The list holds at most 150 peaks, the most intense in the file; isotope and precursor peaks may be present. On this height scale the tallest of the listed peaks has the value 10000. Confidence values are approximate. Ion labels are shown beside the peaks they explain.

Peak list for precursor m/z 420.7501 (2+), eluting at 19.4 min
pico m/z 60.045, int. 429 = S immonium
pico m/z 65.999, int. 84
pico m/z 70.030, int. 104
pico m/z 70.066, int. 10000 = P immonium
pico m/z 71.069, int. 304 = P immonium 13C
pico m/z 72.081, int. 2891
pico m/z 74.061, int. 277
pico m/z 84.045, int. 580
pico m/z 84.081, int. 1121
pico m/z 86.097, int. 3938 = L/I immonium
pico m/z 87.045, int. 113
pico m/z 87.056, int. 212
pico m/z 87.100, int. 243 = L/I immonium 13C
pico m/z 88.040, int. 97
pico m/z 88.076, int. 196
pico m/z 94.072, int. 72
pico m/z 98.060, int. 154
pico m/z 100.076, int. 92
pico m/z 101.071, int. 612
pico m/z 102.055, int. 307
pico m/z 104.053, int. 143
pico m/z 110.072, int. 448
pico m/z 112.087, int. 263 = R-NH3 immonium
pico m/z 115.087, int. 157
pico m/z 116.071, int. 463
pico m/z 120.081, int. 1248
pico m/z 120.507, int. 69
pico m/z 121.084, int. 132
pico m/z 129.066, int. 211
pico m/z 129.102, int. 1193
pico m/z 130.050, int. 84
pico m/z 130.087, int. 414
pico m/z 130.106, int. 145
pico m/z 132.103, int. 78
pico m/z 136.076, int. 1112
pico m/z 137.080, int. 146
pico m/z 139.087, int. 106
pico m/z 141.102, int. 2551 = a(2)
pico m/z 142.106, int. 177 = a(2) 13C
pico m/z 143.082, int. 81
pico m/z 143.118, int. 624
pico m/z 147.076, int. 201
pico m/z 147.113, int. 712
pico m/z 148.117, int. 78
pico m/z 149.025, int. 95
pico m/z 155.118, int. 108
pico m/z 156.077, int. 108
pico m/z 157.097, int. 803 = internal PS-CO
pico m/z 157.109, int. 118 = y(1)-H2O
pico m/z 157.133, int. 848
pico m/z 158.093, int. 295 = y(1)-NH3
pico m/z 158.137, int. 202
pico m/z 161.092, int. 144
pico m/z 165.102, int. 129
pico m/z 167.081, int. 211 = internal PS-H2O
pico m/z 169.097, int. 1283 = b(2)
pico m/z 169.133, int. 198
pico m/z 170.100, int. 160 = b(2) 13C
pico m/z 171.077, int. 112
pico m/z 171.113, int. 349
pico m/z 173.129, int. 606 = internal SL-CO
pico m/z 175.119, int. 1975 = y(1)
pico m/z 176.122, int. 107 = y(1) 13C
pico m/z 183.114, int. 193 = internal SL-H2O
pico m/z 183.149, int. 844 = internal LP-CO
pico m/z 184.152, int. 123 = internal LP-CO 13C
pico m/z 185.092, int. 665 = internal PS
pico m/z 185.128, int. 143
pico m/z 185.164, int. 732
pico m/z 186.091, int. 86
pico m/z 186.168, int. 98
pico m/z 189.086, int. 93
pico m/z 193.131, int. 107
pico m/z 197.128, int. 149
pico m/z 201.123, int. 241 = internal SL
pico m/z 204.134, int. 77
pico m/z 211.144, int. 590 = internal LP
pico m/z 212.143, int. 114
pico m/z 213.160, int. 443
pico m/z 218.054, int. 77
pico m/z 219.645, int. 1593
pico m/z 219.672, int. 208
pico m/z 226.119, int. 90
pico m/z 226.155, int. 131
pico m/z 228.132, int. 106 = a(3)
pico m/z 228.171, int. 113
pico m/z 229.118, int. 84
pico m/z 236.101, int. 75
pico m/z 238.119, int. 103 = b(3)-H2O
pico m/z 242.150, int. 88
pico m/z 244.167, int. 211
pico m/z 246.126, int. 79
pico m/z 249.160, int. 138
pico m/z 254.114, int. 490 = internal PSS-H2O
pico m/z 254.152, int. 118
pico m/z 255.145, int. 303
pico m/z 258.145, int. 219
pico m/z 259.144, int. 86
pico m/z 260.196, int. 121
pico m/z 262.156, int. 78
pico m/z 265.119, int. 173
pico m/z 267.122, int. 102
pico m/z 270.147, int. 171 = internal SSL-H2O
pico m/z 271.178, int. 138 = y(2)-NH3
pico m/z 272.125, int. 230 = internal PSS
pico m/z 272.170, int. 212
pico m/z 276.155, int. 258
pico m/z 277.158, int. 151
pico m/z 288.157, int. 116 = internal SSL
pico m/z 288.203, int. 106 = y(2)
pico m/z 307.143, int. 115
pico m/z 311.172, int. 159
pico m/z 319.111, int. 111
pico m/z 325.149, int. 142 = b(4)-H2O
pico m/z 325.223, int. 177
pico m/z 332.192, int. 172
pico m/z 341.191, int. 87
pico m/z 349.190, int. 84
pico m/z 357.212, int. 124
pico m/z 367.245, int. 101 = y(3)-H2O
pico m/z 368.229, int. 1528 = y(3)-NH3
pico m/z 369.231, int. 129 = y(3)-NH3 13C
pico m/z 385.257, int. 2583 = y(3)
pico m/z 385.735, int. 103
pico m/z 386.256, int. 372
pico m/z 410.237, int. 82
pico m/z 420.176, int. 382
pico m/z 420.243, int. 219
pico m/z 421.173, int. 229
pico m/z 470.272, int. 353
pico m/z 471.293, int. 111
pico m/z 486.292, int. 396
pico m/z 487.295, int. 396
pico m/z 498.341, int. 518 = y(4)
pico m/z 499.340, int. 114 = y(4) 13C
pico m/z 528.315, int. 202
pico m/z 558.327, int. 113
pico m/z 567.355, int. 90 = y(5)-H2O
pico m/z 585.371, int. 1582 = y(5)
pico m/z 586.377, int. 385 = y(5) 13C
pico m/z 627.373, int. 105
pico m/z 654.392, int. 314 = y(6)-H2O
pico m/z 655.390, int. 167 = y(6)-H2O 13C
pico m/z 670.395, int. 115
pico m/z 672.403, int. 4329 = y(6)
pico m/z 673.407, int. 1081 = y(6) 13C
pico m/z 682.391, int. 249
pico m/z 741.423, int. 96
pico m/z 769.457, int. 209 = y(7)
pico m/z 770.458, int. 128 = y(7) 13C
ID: APSSLPLR (prob. 99%)
Modifications: none
Molecular formula: C37H65N11O11
Matched intensity: 59%
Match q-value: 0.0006
Neutral mass: 839.486 Da
Order not fixed by the main ion series: none

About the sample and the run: For digestion, trypsin was used. Recorded with HCD fragmentation (instrument: Q Exactive HF).